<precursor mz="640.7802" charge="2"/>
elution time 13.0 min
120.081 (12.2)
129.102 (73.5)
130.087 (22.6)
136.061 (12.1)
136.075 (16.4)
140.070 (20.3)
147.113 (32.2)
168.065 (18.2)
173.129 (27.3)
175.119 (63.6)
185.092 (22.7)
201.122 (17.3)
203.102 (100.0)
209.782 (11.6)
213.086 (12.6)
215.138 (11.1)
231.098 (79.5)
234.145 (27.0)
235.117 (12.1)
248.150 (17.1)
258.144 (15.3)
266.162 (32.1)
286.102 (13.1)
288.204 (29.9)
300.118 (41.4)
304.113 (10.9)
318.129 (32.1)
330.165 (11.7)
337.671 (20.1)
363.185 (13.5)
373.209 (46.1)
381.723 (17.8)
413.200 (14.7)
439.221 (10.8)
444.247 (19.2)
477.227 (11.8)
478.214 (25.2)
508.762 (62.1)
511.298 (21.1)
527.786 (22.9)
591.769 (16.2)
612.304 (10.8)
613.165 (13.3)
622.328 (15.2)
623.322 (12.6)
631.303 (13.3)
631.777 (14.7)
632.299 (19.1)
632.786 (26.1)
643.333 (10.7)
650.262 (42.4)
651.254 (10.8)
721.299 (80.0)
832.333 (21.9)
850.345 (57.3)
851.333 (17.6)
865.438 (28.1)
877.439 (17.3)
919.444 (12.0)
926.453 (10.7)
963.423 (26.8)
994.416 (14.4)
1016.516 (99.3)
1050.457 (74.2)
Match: TESLEAGDDESK [99%]
Calculated mass: 1279.5416 Da; Bond coverage: 9 of 11; Source protein: Isoform 2 of Zinc finger CCCH domain-containing protein 13 (ZC3H13, Q5T200-2); Species: Homo sapiens; Measured neutral mass: 1279.546 Da; Order taken from the database: T1-E2, G7-D8
Identified fragments: 129.10 y1-H2O, 130.09 y1-NH3, 147.11 y1, 173.13 internal-SL-CO, 201.12 internal-SL, 203.10 a2, 213.09 b2-H2O, 231.10 b2, 234.15 y2, 300.12 b3-H2O, 318.13 b3, 330.17 internal-ESL, 363.19 y3, 413.20 b4-H2O, 478.21 y4, 631.78 prec-H2O++, 650.26 y6, 721.30 y7, 832.33 y8-H2O, 850.35 y8, 963.42 y9, 1050.46 y10

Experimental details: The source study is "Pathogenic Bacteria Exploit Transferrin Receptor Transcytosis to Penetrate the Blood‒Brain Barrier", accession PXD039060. Biological source: Homo sapiens. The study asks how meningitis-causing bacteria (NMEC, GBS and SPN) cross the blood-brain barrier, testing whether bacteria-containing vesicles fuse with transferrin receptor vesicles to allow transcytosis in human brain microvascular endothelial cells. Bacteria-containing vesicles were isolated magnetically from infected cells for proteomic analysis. Digest: trypsin. Instrument and fragmentation method: Q Exactive HF, HCD.